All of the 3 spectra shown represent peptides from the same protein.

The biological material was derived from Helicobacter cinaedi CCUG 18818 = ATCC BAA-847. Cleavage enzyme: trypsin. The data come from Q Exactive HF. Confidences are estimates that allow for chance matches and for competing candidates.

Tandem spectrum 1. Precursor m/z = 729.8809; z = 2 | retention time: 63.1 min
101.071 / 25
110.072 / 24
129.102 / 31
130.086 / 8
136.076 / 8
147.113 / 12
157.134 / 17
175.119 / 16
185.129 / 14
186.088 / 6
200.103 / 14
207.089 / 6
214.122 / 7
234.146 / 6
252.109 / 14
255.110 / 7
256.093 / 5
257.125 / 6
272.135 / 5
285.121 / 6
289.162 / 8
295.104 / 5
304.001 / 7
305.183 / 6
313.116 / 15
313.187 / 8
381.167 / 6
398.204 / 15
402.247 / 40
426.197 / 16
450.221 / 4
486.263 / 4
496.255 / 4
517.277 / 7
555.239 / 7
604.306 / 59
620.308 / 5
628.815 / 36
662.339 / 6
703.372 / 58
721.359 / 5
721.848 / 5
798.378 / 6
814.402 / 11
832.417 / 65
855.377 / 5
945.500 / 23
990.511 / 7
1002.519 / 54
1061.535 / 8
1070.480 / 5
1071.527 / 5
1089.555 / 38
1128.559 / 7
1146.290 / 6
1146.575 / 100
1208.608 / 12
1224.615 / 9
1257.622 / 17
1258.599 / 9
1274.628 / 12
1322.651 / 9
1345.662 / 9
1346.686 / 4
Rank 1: IAQGSGLEVSDINR (very strong)
Peak assignments:
immonium Q: 101.071
a2: 157.134
y1: 175.119
b2: 185.129
int QG: 186.088
int AQ: 200.103
int AQG: 257.125
y2-NH3: 272.135
y2: 289.162
b3: 313.187
y3: 402.247
b6-H2O: 496.255
y4: 517.277
y5: 604.306
y12-H2O²⁺: 628.815
y6: 703.372
y7-H2O: 814.402
y7: 832.417
y8: 945.500
y9: 1002.519
y10: 1089.555
y11-H2O: 1128.559
y11: 1146.575
y12: 1274.628
y13: 1345.662

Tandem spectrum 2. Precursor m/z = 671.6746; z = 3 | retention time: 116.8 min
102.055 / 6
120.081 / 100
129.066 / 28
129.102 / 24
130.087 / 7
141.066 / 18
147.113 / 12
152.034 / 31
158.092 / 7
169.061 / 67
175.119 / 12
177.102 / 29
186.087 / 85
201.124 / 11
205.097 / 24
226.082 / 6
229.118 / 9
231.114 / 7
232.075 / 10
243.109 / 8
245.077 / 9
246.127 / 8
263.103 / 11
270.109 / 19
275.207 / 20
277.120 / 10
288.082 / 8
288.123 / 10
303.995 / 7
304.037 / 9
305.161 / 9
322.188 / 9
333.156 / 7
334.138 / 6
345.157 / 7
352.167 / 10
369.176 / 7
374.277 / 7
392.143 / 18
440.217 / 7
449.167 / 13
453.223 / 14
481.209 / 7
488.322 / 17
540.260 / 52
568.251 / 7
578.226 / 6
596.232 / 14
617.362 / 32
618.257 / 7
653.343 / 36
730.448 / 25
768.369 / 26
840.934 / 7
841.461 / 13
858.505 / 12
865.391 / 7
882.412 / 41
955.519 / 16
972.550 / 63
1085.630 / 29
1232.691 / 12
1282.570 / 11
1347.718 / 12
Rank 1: GQFGFEDFINQIENVKK (very strong)
Peak assignments:
immonium E: 102.055
immonium F: 120.081
y1-H2O: 129.102
y1-NH3: 130.087
y1: 147.113
a2: 158.092
b2-NH3: 169.061
int FG-CO: 177.102
b2: 186.087
int FG: 205.097
int NQ: 243.109
int ED: 245.077
int DF: 263.103
y2: 275.207
int FE: 277.120
a3: 305.161
b3: 333.156
int GFE: 334.138
int FGF: 352.167
y3: 374.277
int FED: 392.143
int GFED: 449.167
int FGFE: 481.209
y4: 488.322
y5: 617.362
y6: 730.448
y14²⁺: 840.934
y7: 858.505
y8-NH3: 955.519
y8: 972.550
y9: 1085.630
y10: 1232.691
y11: 1347.718

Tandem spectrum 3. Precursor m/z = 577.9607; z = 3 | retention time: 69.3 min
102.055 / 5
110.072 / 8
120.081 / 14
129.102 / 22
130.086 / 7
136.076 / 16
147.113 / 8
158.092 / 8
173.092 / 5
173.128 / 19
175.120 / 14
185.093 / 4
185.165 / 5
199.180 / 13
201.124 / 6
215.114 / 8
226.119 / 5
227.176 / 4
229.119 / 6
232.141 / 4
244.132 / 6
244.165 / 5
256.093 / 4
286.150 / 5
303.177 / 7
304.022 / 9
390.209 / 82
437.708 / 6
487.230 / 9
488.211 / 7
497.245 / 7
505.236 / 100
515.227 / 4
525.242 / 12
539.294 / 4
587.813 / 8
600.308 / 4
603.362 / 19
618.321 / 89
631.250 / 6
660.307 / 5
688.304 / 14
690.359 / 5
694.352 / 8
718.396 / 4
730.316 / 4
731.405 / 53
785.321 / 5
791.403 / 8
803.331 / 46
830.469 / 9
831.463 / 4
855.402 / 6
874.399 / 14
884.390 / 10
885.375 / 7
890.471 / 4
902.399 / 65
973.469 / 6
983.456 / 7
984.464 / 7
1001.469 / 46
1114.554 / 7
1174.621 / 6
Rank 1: ATNTHYDVVIIDSAGR (very strong)
Peak assignments:
immonium H: 110.072
immonium Y: 136.076
y1-NH3: 158.092
b2: 173.092
y1: 175.120
int II-CO: 199.180
int ID-CO: 201.124
y2-NH3: 215.114
int II: 227.176
int ID: 229.119
y2: 232.141
y3-NH3: 286.150
y3: 303.177
y4: 390.209
y5-H2O: 487.230
y5-NH3: 488.211
a5: 497.245
y5: 505.236
int HYDV: 515.227
b5: 525.242
y6-H2O: 600.308
y6: 618.321
a6: 660.307
b6: 688.304
y7: 731.405
b7-H2O: 785.321
b7: 803.331
y8: 830.469
b8-H2O: 884.390
b8-NH3: 885.375
b8: 902.399
a9: 973.469
b9-H2O: 983.456
b9-H2O 13C: 984.464
b9: 1001.469
b10: 1114.554

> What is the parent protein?
signal-recognition-particle GTPase (ffh, A0AAI8QFB6).

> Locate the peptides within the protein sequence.
ATNTHYDVVIIDSAGR (175-190), GQFGFEDFINQIENVKK (322-338), IAQGSGLEVSDINR (399-412).

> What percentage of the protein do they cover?
That is 47 of 447 residues, so 11%.